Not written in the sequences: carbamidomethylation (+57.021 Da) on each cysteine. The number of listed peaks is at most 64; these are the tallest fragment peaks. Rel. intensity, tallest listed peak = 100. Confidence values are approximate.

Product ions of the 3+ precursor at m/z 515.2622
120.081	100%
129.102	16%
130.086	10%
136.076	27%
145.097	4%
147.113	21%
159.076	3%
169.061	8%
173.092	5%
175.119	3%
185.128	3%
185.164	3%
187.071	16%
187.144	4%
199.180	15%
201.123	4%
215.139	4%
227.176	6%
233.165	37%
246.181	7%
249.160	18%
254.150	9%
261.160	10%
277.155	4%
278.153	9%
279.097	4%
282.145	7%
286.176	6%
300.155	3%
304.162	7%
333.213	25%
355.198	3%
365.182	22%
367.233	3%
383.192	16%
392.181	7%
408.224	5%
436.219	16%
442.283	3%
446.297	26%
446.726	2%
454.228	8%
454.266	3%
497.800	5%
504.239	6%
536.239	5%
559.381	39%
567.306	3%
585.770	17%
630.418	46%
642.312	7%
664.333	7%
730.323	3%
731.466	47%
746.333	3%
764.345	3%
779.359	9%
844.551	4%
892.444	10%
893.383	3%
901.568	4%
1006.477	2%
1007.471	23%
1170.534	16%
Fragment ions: 147.113: y1 +K | 278.153: y2 +M | 536.239: y4 +EE | 664.333: y5 +K | 779.359: y6 +D | 892.444: y7 +L | 446.726: y7++ | 1007.471: y8 +D | 504.239: y8++ | 1170.534: y9 +Y | 585.770: y9++ | 642.312: y10++ +I | 261.160: b2 +FL | 129.102: y1-H2O | 130.086: y1-NH3 | 233.165: a2 | 199.180: int(LI-CO) | 227.176: int(LI) | 249.160: int(IY-CO) | 277.155: int(IY) | 279.097: int(YD) | 392.181: int(IYD) | 120.081: imm(F) | 136.076: imm(Y)
ID: FLIYDLDKEEMK (prob. 99%)
Theoretical neutral mass: 1542.7640 Da
Error: +0.5 ppm
Explained intensity: 50%
Cleavages seen: 9 of 11
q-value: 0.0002
Protein: Diguanylate cyclase (GQ588_12120, A0A857DJ63)
Protein positions: 27-38
Residues whose order the peaks leave open: F1-L2

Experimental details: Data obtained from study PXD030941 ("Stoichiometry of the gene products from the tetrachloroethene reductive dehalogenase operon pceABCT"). The sample analysed here came from Dehalobacter restrictus. The proteins underwent trypsin digestion. Instrument and fragmentation method: Orbitrap Exploris 480, HCD.